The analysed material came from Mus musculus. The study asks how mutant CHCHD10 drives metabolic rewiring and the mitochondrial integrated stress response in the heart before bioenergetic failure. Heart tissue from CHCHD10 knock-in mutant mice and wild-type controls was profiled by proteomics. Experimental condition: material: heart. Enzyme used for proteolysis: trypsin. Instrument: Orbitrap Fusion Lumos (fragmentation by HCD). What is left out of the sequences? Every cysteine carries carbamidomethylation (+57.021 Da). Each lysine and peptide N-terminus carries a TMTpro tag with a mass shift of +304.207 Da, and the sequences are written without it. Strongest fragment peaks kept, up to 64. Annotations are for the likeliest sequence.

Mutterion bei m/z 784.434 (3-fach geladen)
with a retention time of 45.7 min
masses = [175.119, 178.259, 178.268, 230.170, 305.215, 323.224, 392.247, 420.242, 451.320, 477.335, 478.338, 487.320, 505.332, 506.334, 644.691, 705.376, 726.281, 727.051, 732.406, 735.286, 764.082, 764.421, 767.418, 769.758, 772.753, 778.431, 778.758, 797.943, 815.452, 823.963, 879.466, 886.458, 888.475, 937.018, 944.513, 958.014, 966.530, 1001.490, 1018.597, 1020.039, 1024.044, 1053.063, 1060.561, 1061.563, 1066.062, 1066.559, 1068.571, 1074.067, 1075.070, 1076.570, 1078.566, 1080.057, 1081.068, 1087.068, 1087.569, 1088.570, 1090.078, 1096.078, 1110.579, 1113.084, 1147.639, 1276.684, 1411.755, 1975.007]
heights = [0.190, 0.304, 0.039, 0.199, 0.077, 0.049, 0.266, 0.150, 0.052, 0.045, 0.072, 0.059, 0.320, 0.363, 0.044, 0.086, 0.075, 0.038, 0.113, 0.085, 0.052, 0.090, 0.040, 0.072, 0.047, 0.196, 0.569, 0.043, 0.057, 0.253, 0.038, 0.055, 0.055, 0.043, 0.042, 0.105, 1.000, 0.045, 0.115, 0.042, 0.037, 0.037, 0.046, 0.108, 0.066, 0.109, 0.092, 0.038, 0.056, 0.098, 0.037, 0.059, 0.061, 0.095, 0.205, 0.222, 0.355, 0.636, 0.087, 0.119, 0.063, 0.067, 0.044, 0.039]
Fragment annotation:
175.119,y1+
1018.597,y5+
1147.639,y6+
1276.684,y7+
767.418,y9++
823.963,y10++
888.475,y11++
966.530,y13++
644.691,y13+++
420.242,b1+
705.376,b4+
815.452,y10-NH3++
879.466,y11-H2O++
958.014,y13-NH3++
392.247,a1+
778.431,parent-H2O+++
778.758,parent-NH3+++
305.215,intact tag
Assignment: DGVELTREETFKYR, 0.99
Formula: C92[13C]14H169N23[15N]4O32
Matched intensity: 40%
Bonds covered: 8 of 13
Protein match: Myosin-binding protein C, cardiac-type (Mybpc3, O70468)